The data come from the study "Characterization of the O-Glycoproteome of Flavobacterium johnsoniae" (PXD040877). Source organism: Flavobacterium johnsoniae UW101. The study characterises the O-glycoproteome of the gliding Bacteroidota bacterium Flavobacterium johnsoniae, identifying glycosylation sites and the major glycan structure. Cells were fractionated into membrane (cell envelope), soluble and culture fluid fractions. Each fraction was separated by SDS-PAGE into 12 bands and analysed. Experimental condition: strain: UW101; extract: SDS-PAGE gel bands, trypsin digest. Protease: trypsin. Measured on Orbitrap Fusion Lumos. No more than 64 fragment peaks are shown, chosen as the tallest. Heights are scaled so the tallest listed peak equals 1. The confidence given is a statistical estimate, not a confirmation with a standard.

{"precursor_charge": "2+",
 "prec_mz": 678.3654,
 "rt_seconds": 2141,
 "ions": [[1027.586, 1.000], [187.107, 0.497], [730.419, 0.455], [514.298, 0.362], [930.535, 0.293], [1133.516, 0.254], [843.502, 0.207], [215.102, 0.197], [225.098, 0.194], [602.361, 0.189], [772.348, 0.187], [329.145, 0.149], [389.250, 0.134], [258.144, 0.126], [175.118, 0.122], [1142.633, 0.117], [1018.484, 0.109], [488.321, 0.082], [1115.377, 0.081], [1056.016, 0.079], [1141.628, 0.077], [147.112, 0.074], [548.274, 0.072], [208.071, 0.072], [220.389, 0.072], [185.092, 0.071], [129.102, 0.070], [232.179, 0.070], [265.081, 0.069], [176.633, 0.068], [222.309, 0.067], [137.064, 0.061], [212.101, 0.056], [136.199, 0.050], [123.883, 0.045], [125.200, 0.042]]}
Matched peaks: 175.118 y1 +R | 389.250 y3 +TI | 488.321 y4 +V | 602.361 y5 +N | 730.419 y6 +Q | 843.502 y7 +I | 930.535 y8 +S | 1027.586 y9 +P | 514.298 y9^2 | 1141.628 y10 +N | 215.102 b2 +DV | 329.145 b3 +N | 187.107 a2 | 185.092 int. PS | 212.101 int. NP
Candidate: DVNPSIQNVTIR, 0.99
Molecular formula: C57H98N18O20
Calculated monoisotopic mass: 1354.7205 Da
Error: -3.1 ppm
Share of listed intensity explained: 66%
Cleavages seen: 9 of 11
From protein: ABC-2 type transport system permease protein (Fjoh_3333, A5FEL4)
Residues: 93-104
Taxon: Flavobacterium johnsoniae
Precursor neutral mass: 1354.716 Da
Order not shown by the fragments: D1-V2, T10-I11